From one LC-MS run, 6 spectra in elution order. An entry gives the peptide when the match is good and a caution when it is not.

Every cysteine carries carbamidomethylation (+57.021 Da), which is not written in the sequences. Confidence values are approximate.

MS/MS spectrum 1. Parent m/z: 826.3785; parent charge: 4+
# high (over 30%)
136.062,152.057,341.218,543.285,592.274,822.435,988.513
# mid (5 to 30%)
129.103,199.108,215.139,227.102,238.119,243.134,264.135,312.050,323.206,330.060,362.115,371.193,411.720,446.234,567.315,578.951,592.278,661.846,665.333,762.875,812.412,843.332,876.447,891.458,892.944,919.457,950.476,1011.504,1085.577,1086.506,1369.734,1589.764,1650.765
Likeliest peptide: LEQPEEDKYSKPTAPAPS[Phospho]APPS[Phospho]PSAPEPPK
Certainty: uncertain
Other possibilities: LEQPEEDKYS[Phospho]KPTAPAPSAPPS[Phospho]PSAPEPPK, outside chance; LEQPEEDKYSKPT[Phospho]APAPSAPPS[Phospho]PSAPEPPK, outside chance
Too few site-determining ions to place the modification firmly.
Precursor neutral mass: 3301.485 Da
Annotated peaks, assuming the first:
592.274: y(11)++
341.218: y(3)+
988.513: y(10)-H3PO4+
543.285: y(11)-H3PO4++
822.435: y(8)+
891.458: y(9)-H3PO4+
243.134: b(2)+
371.193: b(3)+
446.234: y(9)-H3PO4++
567.315: y(5)+
129.103: y(1)-H2O+
892.944: b(16)++
1011.504: b(19)-H3PO4++
215.139: a(2)+
227.102: internal-PE
199.108: internal-PT
411.720: y(8)++
323.206: y(3)-H2O+
1085.577: y(11)-H3PO4+

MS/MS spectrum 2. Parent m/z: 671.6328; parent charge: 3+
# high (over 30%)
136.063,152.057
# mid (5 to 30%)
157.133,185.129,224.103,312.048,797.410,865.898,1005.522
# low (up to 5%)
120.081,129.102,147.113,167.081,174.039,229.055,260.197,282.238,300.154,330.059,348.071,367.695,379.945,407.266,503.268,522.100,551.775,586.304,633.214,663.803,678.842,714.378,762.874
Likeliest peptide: LADSGDGAGPS[Phospho]PEEKDFLK
Certainty: secure
Elemental formula: C83H130N21O35P
Calculated mass: 2011.8776 Da
Bond coverage: 7 of 18
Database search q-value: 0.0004
Precursor neutral mass: 2011.877 Da
Order not fixed by the main ion series: L1-A2, S4-A8, G9-S11, P12-D16
Annotated peaks:
157.133: a(2)+
1005.522: y(8)+
185.129: b(2)+
865.898: y(17)-H3PO4++
129.102: y(1)-H2O+
663.803: y(11)++
586.304: y(10)-H3PO4++
147.113: y(1)+
407.266: y(3)+
678.842: y(13)-H3PO4++
120.081: imm F
503.268: y(8)++
300.154: b(3)+
260.197: y(2)+

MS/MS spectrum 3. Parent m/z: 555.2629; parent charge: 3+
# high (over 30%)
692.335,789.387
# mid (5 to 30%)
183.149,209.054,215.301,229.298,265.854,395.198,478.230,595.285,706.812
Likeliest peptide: ASEPLLS[Phospho]PPPFGESR
Certainty: probable
Other possibilities: AS[Phospho]EPLLSPPPFGESR, outside chance
Too few site-determining ions to place the modification firmly.
Elemental formula: C71H111N18O26P
Calculated mass: 1662.7655 Da
Bond coverage: 3 of 14
Precursor neutral mass: 1662.767 Da
Order not fixed by the main ion series: A1-P8, F11-R15
Annotated peaks, assuming the first:
692.335: y(6)+
789.387: y(7)+
395.198: y(7)++
595.285: y(5)+
478.230: y(9)-H3PO4++

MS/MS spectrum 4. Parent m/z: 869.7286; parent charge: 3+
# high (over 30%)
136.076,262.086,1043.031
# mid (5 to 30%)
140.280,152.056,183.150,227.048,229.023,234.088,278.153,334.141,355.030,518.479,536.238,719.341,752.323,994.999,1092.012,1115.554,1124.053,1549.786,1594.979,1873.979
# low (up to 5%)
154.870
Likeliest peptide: TCYPLESRPSLS[Phospho]LGTITDEEMK
Certainty: outside chance
Other possibilities: TCYPLESRPSLSLGT[Phospho]ITDEEMK, outside chance; TCYPLESRPS[Phospho]LSLGTITDEEMK, outside chance; TCYPLES[Phospho]RPSLSLGTITDEEMK, outside chance
Too few site-determining ions to place the modification firmly.
Precursor neutral mass: 2606.164 Da
Annotated peaks, assuming the first:
1043.031: y(19)-H3PO4++
262.086: b(2)+
136.076: imm Y
1092.012: y(19)++
278.153: y(2)+
536.238: y(4)+
234.088: a(2)+

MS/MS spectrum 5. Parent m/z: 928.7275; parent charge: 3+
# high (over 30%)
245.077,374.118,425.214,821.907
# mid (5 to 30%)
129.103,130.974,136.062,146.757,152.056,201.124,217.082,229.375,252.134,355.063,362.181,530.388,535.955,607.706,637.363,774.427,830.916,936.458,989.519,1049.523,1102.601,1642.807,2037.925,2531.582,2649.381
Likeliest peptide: DEEVSS[Phospho]ADISS[Phospho]SSEVISQHLVSYR
Certainty: outside chance
Other possibilities: DEEVSS[Phospho]ADISSSS[Phospho]EVISQHLVSYR, outside chance; DEEVS[Phospho]SADISS[Phospho]SSEVISQHLVSYR, outside chance; DEEVS[Phospho]SADISSSS[Phospho]EVISQHLVSYR, outside chance
Too few site-determining ions to place the modification firmly.
Precursor neutral mass: 2783.161 Da
Annotated peaks, assuming the first:
374.118: b(3)+
245.077: b(2)+
425.214: y(3)+
217.082: a(2)+
637.363: y(5)+
989.519: y(8)+
936.458: y(16)++
201.124: internal-IS
830.916: y(15)-H3PO4++
774.427: y(6)+
1102.601: y(9)+

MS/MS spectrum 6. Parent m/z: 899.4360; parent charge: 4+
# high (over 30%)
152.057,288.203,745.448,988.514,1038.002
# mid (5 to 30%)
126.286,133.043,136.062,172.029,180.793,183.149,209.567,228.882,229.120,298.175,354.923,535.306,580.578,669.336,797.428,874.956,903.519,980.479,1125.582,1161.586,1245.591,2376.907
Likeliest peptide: SREPQAKPQLDLS[Phospho]IDSLDLSCEEGTPLSITSK
Certainty: outside chance
Other possibilities: SREPQAKPQLDLSIDS[Phospho]LDLSCEEGTPLSITSK, outside chance
Too few site-determining ions to place the modification firmly.
Precursor neutral mass: 3593.715 Da
Annotated peaks, assuming the first:
745.448: y(7)+
988.514: b(18)-H3PO4++
797.428: b(7)+
874.956: parent-H3PO4++++
903.519: y(9)+
298.175: internal-PLS
1161.586: y(11)+
669.336: b(6)+
535.306: y(5)+
133.043: imm C(cam)
229.120: internal-LD

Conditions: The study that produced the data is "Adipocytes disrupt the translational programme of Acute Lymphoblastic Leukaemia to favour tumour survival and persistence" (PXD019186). The sample material stems from Homo sapiens. The study asks how bone marrow adipocytes change the signalling of acute lymphoblastic leukaemia cells. Nalm-6 cells were co-cultured with 3T3-L1 adipocytes or pre-adipocytes for 24 or 72 h, then profiled by label-free phosphoproteomics. There were two biological replicates per condition, each injected twice. Conditions of this sample: strain: Nalm-6; material: leukaemia cells isolated from co-culture; health: acute lymphoblastic leukaemia; medium: RPMI 1640 with 10% FBS; extract: phosphopeptides (TiO2 enrichment). The protease used was trypsin. Acquisition instrument: Q Exactive.